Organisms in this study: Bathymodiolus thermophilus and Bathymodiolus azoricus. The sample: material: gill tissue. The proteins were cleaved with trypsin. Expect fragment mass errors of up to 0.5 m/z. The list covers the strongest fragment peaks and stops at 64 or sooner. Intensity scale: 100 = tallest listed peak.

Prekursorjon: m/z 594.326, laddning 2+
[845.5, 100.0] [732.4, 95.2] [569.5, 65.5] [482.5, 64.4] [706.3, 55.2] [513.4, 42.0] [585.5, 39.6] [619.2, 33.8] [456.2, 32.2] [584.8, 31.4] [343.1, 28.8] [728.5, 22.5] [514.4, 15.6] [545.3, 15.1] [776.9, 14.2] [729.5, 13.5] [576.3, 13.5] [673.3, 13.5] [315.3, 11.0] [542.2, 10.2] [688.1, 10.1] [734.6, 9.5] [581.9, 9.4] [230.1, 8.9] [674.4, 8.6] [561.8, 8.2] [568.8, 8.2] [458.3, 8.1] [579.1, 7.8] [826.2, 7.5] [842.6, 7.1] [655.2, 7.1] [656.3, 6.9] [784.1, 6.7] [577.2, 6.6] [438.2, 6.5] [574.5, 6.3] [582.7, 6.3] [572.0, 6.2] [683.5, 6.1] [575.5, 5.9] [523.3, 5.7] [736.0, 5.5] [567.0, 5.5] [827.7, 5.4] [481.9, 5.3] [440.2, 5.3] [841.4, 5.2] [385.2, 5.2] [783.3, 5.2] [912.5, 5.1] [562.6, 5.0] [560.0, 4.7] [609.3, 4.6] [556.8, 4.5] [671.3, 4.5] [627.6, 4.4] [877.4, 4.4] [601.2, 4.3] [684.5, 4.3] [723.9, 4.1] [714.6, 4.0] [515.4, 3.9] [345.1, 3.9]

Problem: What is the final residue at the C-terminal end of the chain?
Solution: Residue: arginine (R).

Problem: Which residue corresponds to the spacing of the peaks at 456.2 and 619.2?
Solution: Gap: 163.0 | Match: tyrosine (Y) | Residue mass: 163.1

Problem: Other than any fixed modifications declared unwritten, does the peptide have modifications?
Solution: The answer is no.

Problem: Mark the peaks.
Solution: b3 230.1, a4 315.3, b4 343.1, y3 385.2, b5-H2O 438.2, b5 456.2, y5 569.5, parent-H2O²⁺ 585.5, b6-H2O 601.2, b6 619.2, b7 706.3, y6 732.4, y7 845.5

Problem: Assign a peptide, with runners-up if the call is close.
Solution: DGGILYSPPLR
Confidence in the match: 99%

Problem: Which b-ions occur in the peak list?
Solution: b3, b4, b5, b6 and b7.

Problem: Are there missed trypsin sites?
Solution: It has none.